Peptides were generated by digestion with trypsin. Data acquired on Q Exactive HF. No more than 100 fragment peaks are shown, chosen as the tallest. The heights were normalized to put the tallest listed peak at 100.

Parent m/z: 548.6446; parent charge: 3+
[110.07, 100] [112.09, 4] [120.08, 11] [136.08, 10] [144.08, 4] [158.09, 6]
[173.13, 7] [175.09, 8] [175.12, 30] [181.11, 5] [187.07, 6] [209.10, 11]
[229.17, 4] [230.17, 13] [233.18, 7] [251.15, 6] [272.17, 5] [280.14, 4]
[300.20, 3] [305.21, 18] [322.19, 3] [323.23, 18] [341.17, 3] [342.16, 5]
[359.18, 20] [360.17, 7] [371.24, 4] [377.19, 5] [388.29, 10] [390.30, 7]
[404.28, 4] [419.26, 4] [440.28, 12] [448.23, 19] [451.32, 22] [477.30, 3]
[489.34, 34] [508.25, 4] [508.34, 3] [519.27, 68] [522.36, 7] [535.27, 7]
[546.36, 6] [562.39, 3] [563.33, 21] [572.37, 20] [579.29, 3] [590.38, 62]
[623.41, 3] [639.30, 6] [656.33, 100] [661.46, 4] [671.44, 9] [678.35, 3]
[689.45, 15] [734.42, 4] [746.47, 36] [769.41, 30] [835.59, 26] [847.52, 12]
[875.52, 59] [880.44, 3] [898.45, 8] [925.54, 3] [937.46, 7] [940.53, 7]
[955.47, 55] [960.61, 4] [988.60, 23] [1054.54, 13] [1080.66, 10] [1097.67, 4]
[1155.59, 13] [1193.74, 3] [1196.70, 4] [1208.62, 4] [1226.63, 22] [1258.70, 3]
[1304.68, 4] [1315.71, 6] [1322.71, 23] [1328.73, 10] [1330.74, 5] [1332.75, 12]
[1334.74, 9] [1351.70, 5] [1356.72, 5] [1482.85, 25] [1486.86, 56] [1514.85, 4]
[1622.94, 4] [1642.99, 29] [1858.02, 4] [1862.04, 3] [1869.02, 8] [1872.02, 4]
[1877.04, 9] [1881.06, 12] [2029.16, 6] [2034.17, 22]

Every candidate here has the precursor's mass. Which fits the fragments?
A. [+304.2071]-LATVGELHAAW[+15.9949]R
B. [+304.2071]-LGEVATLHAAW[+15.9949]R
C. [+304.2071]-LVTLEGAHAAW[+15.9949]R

It's A: [+304.2071]-LATVGELHAAW[+15.9949]R. In terms of matched b and y ions, the counts are 19 for A, 11 for B and 9 for C.

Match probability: 90%
Matched peaks: imm. H 110.07, imm. R-NH3 112.09, y1-NH3 158.09, y1 175.12, int. HA-CO 181.11, int. GE 187.07, int. HA 209.10, int. LH 251.15, int. HAA 280.14, cleaved tag 305.21, int. LHA 322.19, y2-H2O 359.18, y2-NH3 360.17, y2 377.19, a1 390.30, y3 448.23, b2 489.34, y4 519.27, a3 562.39, b8++ 563.33, b3-H2O 572.37, b3 590.38, y5-NH3 639.30, y5 656.33, a4 661.46, b4-H2O 671.44, b4 689.45, b5 746.47, y6 769.41, a6 847.52, b6 875.52, y7-H2O 880.44, y7 898.45, y8-H2O 937.46, y8 955.47, a7 960.61, b7 988.60, y9 1054.54, y10 1155.59, b9 1196.70, y11-H2O 1208.62, y11 1226.63